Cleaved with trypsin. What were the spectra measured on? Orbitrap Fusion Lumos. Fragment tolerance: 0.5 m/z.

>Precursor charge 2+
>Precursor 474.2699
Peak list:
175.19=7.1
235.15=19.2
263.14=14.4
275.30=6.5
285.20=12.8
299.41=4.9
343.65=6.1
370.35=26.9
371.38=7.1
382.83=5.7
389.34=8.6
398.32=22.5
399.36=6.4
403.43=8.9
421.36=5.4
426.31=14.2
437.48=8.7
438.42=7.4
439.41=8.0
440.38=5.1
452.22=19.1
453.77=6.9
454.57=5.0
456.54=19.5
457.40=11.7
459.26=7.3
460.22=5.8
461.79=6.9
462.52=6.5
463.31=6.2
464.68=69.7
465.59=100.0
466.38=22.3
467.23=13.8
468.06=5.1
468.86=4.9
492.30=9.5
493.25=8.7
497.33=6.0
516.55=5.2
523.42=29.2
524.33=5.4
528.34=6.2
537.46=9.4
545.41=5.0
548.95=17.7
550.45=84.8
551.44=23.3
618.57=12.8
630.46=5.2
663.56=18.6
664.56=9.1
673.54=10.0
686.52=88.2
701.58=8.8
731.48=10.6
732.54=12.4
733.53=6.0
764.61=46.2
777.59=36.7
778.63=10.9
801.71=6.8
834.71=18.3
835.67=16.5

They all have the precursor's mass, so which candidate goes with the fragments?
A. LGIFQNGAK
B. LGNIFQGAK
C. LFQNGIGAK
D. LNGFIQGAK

Choose B, LGNIFQGAK. Matched b and y ions stand at 7 for A, 12 for B, 5 for C and 9 for D.

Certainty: 99%
Annotated peaks:
y3	275.30
y4	403.43
y5	550.45
y6	663.56
y7	777.59
y7^2	389.34
y8	834.71
b3	285.20
b4	398.32
b5	545.41
b6	673.54
b8	801.71
b5-NH3	528.34
precursor-H2O^2	465.59
b4 M+1	399.36
y5 M+1	551.44
y6 M+1	664.56
y7 M+1	778.63